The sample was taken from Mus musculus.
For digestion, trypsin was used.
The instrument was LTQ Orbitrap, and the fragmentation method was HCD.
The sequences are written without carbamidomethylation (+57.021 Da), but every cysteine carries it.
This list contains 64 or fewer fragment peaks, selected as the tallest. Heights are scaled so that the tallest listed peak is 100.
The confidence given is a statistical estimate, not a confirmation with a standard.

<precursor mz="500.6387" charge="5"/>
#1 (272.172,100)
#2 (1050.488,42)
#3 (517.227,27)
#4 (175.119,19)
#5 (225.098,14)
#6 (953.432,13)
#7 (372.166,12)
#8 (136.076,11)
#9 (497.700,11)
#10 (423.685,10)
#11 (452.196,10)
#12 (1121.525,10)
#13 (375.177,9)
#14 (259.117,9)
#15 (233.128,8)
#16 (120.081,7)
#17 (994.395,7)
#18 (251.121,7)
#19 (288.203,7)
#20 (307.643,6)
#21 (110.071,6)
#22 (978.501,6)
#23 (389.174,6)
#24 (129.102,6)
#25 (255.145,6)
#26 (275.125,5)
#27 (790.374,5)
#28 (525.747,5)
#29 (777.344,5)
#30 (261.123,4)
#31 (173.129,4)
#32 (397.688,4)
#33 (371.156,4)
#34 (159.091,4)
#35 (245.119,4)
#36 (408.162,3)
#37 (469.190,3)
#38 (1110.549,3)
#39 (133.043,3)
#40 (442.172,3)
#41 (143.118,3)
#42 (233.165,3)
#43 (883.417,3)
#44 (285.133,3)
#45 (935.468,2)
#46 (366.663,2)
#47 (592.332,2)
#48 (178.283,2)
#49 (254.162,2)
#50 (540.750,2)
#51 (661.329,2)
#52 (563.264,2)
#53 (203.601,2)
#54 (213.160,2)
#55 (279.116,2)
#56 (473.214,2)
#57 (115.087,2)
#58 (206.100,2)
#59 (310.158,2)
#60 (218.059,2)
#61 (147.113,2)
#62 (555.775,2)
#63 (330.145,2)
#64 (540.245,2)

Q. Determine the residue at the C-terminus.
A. Arginine (R).

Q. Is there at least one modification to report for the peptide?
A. No.

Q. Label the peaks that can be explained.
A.
- 110.071: H immonium
- 120.081: F immonium
- 133.043: C(cam) immonium
- 136.076: Y immonium
- 175.119: y1+
- 218.059: internal CG
- 233.128: internal PY-CO
- 254.162: y2-H2O+
- 255.145: y2-NH3+
- 259.117: b4++
- 261.123: internal PY
- 272.172: y2+
- 275.125: b2+
- 307.643: b5++
- 371.156: b3-H2O+
- 469.190: b7++
- 497.700: b8++
- 517.227: b4+
- 661.329: y10++
- 777.344: b6+
- 994.395: b8+

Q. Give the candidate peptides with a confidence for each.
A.
1. HHNQPYCGIAPYIREFEDPR (99%)

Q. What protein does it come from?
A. U1 small nuclear ribonucleoprotein 70 kDa (Snrnp70, Q62376), residues 33 to 52.

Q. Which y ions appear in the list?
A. y1, y2 and y10.